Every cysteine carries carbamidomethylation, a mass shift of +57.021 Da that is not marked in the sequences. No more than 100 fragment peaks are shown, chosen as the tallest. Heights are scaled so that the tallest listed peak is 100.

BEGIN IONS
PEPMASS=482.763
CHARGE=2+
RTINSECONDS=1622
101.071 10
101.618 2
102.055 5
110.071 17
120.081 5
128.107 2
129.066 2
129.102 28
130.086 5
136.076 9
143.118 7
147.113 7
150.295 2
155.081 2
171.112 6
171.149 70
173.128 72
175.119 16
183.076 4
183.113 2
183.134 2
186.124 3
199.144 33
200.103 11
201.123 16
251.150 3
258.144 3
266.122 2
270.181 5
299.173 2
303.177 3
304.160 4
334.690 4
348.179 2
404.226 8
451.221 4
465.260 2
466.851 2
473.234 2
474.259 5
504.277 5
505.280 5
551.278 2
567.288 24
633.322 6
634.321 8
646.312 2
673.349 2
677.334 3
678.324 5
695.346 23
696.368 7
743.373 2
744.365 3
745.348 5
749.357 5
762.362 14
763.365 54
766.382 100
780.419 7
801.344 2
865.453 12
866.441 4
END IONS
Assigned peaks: 175.119 [y1 +R] | 303.177 [y2 +Q] | 404.226 [y3 +T] | 567.288 [y4 +Y] | 695.346 [y5 +Q] | 348.179 [y5(2+)] | 766.382 [y6 +A] | 865.453 [y7 +V] | 199.144 [b2 +VV] | 270.181 [b3 +A] | 677.334 [y5-18] | 678.324 [y5-17] | 749.357 [y6-17] | 171.149 [a2] | 143.118 [int VA-28] | 171.112 [int VA] | 200.103 [int AQ] | 299.173 [int VAQ] | 101.071 [imm(Q)] | 136.076 [imm(Y)]
Best match: VVAQYTQR
Assignment confidence: very strong
Mods: none | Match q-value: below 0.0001 | Observed mass: 963.511 Da

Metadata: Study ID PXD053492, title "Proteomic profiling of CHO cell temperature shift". Sample: Cricetulus griseus. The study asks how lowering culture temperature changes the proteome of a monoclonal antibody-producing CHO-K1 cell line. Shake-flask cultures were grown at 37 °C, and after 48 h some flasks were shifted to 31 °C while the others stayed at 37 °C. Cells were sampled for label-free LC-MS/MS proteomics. Sample details: strain: CHO-K1 (monoclonal antibody producing); material: cells; medium: SFM-II; treatment: 37 °C (no shift). Digest: trypsin. Tandem mass spectra were obtained on Orbitrap Eclipse by means of HCD fragmentation.